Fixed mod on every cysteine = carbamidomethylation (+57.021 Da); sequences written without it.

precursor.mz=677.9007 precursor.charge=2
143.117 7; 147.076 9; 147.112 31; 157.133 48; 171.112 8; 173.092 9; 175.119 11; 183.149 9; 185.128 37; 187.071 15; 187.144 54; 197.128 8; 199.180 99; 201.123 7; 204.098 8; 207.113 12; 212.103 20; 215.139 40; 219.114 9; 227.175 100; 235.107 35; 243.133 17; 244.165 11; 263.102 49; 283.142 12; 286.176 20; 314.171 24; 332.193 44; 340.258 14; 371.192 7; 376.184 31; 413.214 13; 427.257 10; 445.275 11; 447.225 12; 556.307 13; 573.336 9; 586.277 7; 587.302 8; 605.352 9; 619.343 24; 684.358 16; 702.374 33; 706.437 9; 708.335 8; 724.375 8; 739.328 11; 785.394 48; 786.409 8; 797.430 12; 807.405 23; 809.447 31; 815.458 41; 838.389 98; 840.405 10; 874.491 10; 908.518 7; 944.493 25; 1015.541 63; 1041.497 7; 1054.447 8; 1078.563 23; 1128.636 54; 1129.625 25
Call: ILLAELEQLKGQ
Certainty: high
PTMs: none
Molecular formula: C61H107N15O19
Calculated mass: 1353.7868 Da
Intensity explained: 40%
Protein match: Vimentin (VIM, P08670)
Residues: 130-141
Organism: Homo sapiens
Measured neutral mass: 1353.787 Da
Order not fixed by the main ion series: none
Peak annotations:
143.117 7 <n/a>; 147.076 9 <y1>; 147.112 31 <n/a>; 157.133 48 <n/a>; 171.112 8 <n/a>; 173.092 9 <n/a>; 175.119 11 <n/a>; 183.149 9 <n/a>; 185.128 37 <n/a>; 187.071 15 <y2-NH3>; 187.144 54 <n/a>; 197.128 8 <n/a>; 199.180 99 <a2>; 201.123 7 <n/a>; 204.098 8 <y2>; 207.113 12 <n/a>; 212.103 20 <n/a>; 215.139 40 <n/a>; 219.114 9 <n/a>; 227.175 100 <b2>; 235.107 35 <n/a>; 243.133 17 <n/a>; 244.165 11 <n/a>; 263.102 49 <n/a>; 283.142 12 <n/a>; 286.176 20 <n/a>; 314.171 24 <internal-LAE>; 332.193 44 <y3>; 340.258 14 <b3>; 371.192 7 <internal-LEQ>; 376.184 31 <n/a>; 413.214 13 <n/a>; 427.257 10 <internal-LLAE>; 445.275 11 <y4>; 447.225 12 <n/a>; 556.307 13 <y5-NH3>; 573.336 9 <y5>; 586.277 7 <n/a>; 587.302 8 <n/a>; 605.352 9 <n/a>; 619.343 24 <n/a>; 684.358 16 <y6-H2O>; 702.374 33 <y6>; 706.437 9 <n/a>; 708.335 8 <n/a>; 724.375 8 <n/a>; 739.328 11 <n/a>; 785.394 48 <n/a>; 786.409 8 <n/a>; 797.430 12 <n/a>; 807.405 23 <n/a>; 809.447 31 <n/a>; 815.458 41 <y7>; 838.389 98 <n/a>; 840.405 10 <n/a>; 874.491 10 <n/a>; 908.518 7 <n/a>; 944.493 25 <y8>; 1015.541 63 <y9>; 1041.497 7 <n/a>; 1054.447 8 <n/a>; 1078.563 23 <n/a>; 1128.636 54 <y10>; 1129.625 25 <n/a>

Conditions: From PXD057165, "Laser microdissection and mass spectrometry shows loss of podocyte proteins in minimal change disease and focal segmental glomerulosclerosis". Sample from Homo sapiens. Experimental condition: material: kidney glomeruli (laser-microdissected, FFPE biopsy); clinical group: control (time zero kidney transplant). Digest: trypsin. Analysis was carried out on Q Exactive.